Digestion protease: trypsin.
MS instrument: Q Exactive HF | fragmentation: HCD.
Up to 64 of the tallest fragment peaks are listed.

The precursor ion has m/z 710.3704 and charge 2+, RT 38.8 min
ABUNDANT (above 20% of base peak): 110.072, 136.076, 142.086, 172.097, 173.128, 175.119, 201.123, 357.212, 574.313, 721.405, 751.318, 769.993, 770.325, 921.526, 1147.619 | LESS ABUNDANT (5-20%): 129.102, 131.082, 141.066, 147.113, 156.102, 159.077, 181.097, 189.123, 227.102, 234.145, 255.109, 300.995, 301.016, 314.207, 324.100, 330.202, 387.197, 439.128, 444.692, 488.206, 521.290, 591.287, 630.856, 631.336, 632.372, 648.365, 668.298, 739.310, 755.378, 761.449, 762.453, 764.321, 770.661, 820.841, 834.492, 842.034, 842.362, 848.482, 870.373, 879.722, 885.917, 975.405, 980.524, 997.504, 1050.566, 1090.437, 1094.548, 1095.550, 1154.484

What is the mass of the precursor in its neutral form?
Taking the proton mass 1.00728 off the m/z and then multiplying by 2 gives 1418.726 Da.

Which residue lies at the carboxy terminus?
Lysine, K.

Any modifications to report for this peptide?
Yes, the peptide bears lactylation on K8.

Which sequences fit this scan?
GTNPESIK[Lactyl]SSLSK [0.90]

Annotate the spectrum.
- y1-H2O, 129.102
- a2, 131.082
- b2-H2O, 141.066
- y1, 147.113
- b2, 159.077
- y2, 234.145
- b3-H2O, 255.109
- y3-NH3, 330.202
- y5, 521.290
- y10++, 574.313
- y11++, 631.336
- y6, 721.405
- y7, 834.492
- y8, 921.526
- y9, 1050.566
- y10, 1147.619

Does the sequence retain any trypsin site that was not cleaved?
Zero missed sites.

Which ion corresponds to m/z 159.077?
The ion b2 accounts for m/z 159.077: the first 2 residues (GT), charge 1+.

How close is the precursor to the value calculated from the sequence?
theoretical_mz=710.3699; error=+0.7 ppm.